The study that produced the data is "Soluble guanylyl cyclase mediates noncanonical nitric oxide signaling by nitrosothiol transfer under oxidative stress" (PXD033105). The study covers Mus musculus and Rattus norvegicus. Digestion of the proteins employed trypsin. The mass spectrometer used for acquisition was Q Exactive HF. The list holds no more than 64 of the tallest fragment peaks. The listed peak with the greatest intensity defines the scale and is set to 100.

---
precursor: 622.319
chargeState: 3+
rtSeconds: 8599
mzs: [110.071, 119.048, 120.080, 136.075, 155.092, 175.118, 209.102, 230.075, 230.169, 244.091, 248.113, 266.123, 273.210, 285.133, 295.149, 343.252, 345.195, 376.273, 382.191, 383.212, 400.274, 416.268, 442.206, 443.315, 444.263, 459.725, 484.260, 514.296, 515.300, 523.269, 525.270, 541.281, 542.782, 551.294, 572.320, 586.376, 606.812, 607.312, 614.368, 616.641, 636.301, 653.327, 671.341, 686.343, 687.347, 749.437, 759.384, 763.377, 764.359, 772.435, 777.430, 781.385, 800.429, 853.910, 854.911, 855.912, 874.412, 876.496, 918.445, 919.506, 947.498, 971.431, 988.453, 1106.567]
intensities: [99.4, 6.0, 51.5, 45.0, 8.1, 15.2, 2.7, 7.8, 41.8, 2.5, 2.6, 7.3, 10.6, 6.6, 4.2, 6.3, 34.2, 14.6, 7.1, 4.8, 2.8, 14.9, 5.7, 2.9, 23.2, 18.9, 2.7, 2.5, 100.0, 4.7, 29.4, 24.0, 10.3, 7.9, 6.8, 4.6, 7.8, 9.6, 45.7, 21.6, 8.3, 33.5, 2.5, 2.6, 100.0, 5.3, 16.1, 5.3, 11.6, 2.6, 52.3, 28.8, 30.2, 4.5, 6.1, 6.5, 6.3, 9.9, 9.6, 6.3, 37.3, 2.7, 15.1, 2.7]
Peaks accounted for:
y1 +K(tmt)	376.27
y2 +C(mmts)	525.27
y3 +Q	653.33
y4 +Q	781.39
y5 +H	918.45
y5^2	459.73
b1 +(tmt)-D	345.20
b2 +V	444.26
b3 +A	515.30
b4 +G	572.32
b5 +D	687.35
b6 +I	800.43
b7 +F	947.50
b8^2 +H	542.78
b9^2 +Q	606.81
y3-17	636.30
y4-18	763.38
y4-17	764.36
a2	416.27
a6	772.44
a7	919.51
prec-17^3	616.64
int. AGD	244.09
int. HQ	266.12
int. FH	285.13
H immonium	110.07
F immonium	120.08
whole tag	230.17
b9^2+i	607.31
Proposed peptide: (tmt)-DVAGDIFHQQC(mmts)K(tmt)
Estimated confidence: high
PTMs: a TMT 6/10/11-plex tag on the N-terminus, methylthio (MMTS) blocking on C11 and a TMT 6/10/11-plex tag on K12
Molecular formula: C75[13C]8H131N19[15N]2O23S2
Intensity explained: 68%
Backbone bonds with an ion: 11 of 11
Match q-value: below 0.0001
Likely also present: (tmt)-LGDVYVNDAFGTAHR/3 at m/z 621.99, with y1 175.12, y3 383.21, b2 400.27, y4 484.26, y5 541.28, b4 614.37, y7 759.38, b5 777.43, y8 874.41, b6 876.50, y9 988.45